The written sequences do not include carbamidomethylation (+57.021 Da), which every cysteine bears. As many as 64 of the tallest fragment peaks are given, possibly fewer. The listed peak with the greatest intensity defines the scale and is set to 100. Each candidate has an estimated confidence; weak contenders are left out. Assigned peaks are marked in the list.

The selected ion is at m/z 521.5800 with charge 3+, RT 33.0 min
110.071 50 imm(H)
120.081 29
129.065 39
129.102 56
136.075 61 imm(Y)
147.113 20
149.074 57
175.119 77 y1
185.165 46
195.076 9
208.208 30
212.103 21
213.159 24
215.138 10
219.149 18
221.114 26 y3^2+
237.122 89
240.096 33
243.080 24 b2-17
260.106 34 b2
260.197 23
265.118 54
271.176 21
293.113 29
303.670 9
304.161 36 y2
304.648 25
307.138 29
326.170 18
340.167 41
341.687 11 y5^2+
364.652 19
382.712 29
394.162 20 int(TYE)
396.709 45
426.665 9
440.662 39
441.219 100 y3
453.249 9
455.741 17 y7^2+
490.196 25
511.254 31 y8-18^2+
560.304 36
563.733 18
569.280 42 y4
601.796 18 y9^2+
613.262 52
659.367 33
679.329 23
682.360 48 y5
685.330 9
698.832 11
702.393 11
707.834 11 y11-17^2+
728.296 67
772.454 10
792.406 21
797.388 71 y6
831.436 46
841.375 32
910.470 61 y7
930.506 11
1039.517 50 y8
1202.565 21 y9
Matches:
1) MQTYELDLQHER: 0.99
Mods: none | Molecular formula: C66H103N19O23S | Theoretical neutral mass: 1561.7195 Da | Matched intensity: 39% | Bonds covered: 10 of 11 | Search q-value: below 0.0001 | Protein match: Succinate dehydrogenase iron-sulfur subunit (sdhB, A0A108MC70) | Location: 21-32 | Stretches of unproven order: M1-Q2

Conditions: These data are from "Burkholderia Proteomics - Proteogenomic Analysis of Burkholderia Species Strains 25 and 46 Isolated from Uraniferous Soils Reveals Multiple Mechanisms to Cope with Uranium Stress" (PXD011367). Sample origin: Burkholderia sp. H5.7(2011). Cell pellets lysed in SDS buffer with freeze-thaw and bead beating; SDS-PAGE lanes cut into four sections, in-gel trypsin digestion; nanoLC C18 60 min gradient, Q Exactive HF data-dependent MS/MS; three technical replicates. Conditions of this sample: strain: SRS-46; genome: SAMN08567954; material: cells; treatment: untreated (no uranium); dose: 0 µM uranium; time: 1 day; medium: 4 M medium with 0.04% yeast extract. The digest was prepared with trypsin.